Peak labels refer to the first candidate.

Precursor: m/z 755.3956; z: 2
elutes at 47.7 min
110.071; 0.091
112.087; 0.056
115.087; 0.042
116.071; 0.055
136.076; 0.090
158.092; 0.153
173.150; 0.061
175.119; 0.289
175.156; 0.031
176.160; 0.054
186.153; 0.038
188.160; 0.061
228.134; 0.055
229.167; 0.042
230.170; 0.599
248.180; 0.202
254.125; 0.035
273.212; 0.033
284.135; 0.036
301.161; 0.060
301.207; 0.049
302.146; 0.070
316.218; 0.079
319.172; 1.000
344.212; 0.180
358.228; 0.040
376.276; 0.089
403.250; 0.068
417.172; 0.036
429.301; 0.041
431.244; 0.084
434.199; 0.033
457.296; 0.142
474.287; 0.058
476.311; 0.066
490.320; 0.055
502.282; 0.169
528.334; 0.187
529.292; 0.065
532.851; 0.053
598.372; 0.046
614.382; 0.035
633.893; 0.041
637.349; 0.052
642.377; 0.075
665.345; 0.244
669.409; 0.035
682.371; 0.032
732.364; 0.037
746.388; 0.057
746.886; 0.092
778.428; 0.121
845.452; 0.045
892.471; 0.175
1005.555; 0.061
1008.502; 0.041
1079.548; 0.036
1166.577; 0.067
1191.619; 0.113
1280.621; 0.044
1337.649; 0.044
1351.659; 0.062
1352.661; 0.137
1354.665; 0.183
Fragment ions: 175.119: y1 +R, 319.172: y3 +GS, 434.199: y4 +D, 732.364: y7 +NLA, 845.452: y8 +L, 1008.502: y9 +Y, 1079.548: y10 +A, 1166.577: y11 +S, 344.212: b1 +[TMT6plex]-N, 431.244: b2 +S, 502.282: b3 +A, 665.345: b4 +Y, 778.428: b5 +L, 892.471: b6 +N, 1005.555: b7 +L, 1191.619: b9 +AD, 158.092: y1-17, 301.161: y3-18, 302.146: y3-17, 417.172: y4-17, 316.218: a1, 403.250: a2, 474.287: a3, 637.349: a4, 746.388: precursor-18(2+), 746.886: precursor-17(2+), 228.134: int(LN), 112.087: imm. R-17, 136.076: imm. Y, 230.170: cleaved tag
Shortlist: {"[TMT6plex]-NSAYLNLADGSR": "99%"}
Modifications: a TMT 6/10/11-plex tag on the N-terminus; Molecular formula: C61[13C]4H105N18[15N]O22; Mass error: -1.3 ppm; Matched intensity: 65%; Bond coverage: 10 of 11; Order not fixed by the main ion series: G10-S11

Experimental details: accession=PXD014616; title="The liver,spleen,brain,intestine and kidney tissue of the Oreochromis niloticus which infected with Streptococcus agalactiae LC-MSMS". Species: Oreochromis niloticus niloticus. Nile tilapia were infected with a virulent Streptococcus agalactiae strain (HN016) or its attenuated passage-derived strain (YM001), alongside uninfected controls, to study how the pathogen causes acute meningitis. Host tissues were analysed by TMT-labelled quantitative proteomics with high-pH peptide fractionation. Sample conditions: fraction: 10. The digest was prepared with trypsin. The fragmentation method was HCD, and the measurements were made on Q Exactive.